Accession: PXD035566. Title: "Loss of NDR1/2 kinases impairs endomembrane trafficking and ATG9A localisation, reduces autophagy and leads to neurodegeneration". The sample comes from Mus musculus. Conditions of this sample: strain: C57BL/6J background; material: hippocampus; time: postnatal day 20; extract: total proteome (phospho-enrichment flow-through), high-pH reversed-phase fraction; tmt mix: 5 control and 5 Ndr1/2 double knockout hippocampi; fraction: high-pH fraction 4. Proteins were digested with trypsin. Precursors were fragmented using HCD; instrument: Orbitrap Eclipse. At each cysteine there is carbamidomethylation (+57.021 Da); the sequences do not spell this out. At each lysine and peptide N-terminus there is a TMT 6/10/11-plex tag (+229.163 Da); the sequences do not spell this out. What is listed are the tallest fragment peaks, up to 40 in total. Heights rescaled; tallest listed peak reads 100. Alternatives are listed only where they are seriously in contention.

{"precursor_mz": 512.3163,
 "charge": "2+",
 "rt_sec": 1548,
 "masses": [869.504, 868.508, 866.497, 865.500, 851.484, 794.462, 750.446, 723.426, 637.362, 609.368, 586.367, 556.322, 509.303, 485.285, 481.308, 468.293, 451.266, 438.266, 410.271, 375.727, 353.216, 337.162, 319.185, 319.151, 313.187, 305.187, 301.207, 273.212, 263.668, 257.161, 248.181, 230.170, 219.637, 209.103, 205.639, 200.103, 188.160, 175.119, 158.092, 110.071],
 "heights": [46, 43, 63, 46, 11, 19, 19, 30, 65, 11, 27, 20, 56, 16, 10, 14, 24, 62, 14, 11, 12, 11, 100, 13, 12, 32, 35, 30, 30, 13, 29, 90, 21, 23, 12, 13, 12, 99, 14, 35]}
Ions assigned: 175.119 = y1 +R, 586.367 = y5, 723.426 = y6 +H, 301.207 = b1 +A, 438.266 = b2 +H, 509.303 = b3 +A, 637.362 = b4 +Q, 319.185 = b4(2+), 750.446 = b5 +L, 375.727 = b5(2+), 158.092 = y1-17, 257.161 = y2-17, 273.212 = a1, 410.271 = a2, 481.308 = a3, 609.368 = a4, 200.103 = internal AQ, 209.103 = internal HA, 313.187 = internal AQL, 337.162 = internal HAQ, 110.071 = immonium H, 230.170 = tag ion
Potential peptides:
- AHAQLVR (99%)
Error: -0.7 ppm
Intensity explained: 63%
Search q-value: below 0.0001
Organism: Mus musculus
Observed mass: 1022.618 Da